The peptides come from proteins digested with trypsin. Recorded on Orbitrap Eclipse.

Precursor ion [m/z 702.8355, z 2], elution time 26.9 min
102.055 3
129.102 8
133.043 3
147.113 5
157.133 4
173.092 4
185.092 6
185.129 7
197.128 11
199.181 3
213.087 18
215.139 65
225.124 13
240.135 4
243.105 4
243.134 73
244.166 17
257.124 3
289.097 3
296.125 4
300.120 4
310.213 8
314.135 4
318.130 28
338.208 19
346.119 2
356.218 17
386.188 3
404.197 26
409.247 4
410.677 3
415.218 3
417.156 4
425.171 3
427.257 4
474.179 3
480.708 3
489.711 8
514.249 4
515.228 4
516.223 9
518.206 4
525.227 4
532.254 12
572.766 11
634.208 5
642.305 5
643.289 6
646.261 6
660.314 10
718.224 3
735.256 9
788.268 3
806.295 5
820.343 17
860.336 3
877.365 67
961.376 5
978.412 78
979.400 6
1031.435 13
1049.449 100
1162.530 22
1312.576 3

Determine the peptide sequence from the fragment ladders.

The precursor m/z of 702.8355 at charge 2+ translates to a neutral mass of 1403.656 Da.

y fragments, read from the C-terminus, starting with one water and one proton (19.018):
y1 147.113: +128.095 = K
y2 244.166: +97.053 = P
y3 404.197: +160.031 = C(+57.02)
y4 532.254: +128.057 = Q
y5 660.314: +128.060 = Q
y6 820.343: +160.029 = C(+57.02)
y7 877.365: +57.022 = G
y8 978.412: +101.047 = T
y9 1049.449: +71.037 = A
y10 1162.530: +113.081 = L/I
Interval from the last y ion to the full peptide (MH+): 242.13 = a gap that may be E + L/I, or K + N (this step gives no order)

b fragments, read from the N-terminus, starting with one proton (1.007):
b2 243.134: +242.127 = a gap that may be E + L/I, or K + N (this step gives no order)
b3 356.218: +113.084 = L/I
b4 427.257: +71.039 = A

Combined: {242.127}LATGC(cam)QQC(cam)PK. These steps give only the mass of each gap. L stands for leucine or isoleucine, which have the same mass.

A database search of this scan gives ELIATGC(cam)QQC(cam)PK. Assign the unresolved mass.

Gap 242.127 -> EL (242.127)
The peptide's calculated mass is 1403.654 Da.

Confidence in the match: almost certain
Fragment annotation:
* 1049.449 = y9
* 978.412 = y8
* 243.134 = b2
* 877.365 = y7
* 215.139 = a2
* 404.197 = y3
* 1162.530 = y10
* 338.208 = b3-H2O
* 356.218 = b3
* 820.343 = y6
* 244.166 = y2
* 225.124 = b2-H2O
* 1031.435 = y9-H2O
* 532.254 = y4
* 572.766 = y10-H2O++
* 660.314 = y5
* 516.223 = y9-H2O++
* 129.102 = y1-H2O
* 489.711 = y8++
* 185.129 = internal IA
* 643.289 = y5-NH3
* 147.113 = y1
* 525.227 = y9++
* 173.092 = internal AT
* 515.228 = y4-NH3
* 157.133 = internal IA-CO
* 427.257 = b4
* 417.156 = internal C(cam)QQ
* 409.247 = b4-H2O
* 860.336 = y7-NH3
* 102.055 = a1
* 133.043 = Imm-C(cam)
* 257.124 = internal QQ
* 289.097 = internal C(cam)Q
* 386.188 = y3-H2O
* 474.179 = internal GC(cam)QQ
* 410.677 = y6++
* 480.708 = y8-H2O++
* 346.119 = internal GC(cam)Q